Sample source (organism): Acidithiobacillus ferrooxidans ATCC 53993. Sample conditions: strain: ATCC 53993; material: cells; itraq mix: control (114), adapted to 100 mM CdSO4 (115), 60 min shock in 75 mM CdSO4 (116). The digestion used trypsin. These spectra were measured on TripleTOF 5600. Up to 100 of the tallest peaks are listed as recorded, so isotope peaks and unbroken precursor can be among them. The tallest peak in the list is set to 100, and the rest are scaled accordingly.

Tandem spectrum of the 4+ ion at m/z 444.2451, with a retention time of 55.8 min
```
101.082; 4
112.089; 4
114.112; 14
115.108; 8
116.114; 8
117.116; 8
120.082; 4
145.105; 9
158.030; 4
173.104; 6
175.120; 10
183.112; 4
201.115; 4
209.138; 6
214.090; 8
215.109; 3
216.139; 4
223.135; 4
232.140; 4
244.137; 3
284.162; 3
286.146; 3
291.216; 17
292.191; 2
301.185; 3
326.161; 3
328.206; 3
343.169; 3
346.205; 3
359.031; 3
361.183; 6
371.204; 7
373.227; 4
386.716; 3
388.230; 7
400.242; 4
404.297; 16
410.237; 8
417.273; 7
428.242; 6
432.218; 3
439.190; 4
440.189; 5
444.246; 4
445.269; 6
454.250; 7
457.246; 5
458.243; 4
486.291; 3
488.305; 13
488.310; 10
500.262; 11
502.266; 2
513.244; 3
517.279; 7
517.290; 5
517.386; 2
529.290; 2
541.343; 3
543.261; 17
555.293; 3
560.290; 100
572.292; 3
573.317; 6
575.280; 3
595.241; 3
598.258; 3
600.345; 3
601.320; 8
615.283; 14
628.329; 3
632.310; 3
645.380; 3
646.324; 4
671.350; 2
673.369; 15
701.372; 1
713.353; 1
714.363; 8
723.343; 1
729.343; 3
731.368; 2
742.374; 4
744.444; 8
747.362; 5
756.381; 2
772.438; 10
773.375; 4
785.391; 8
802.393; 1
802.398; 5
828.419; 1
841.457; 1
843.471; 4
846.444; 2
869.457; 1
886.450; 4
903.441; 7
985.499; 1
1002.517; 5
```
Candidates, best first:
1. (itraq4)-RGSDLVVTAVDEGRR | very high
Precursor error: -5.7 ppm | Intensity explained: 48% | Bond coverage: 9 of 14 | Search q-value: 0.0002
Matched peaks: 560.29 [b4], 543.26 [b4-17], 673.37 [b5], 114.11 [reporter], 615.28 [y5-17], 500.26 [y4-17], 772.44 [b6], 175.12 [y1], 714.36 [y6-17], 785.39 [y7-17], 117.12 [reporter], 744.44 [a6], 116.11 [reporter], 115.11 [reporter], 517.28 [y4], 417.27 [a3], 428.24 [b3-17], 802.40 [y7], 1002.52 [y9], 886.45 [y8-17], 444.25 [parent(4+)], 223.14 [b3(2+)], 343.17 [EGR internal], 386.72 [b6(2+)], 632.31 [y5], 645.38 [a5], 731.37 [y6], 713.35 [y6-18], 985.50 [y9-17]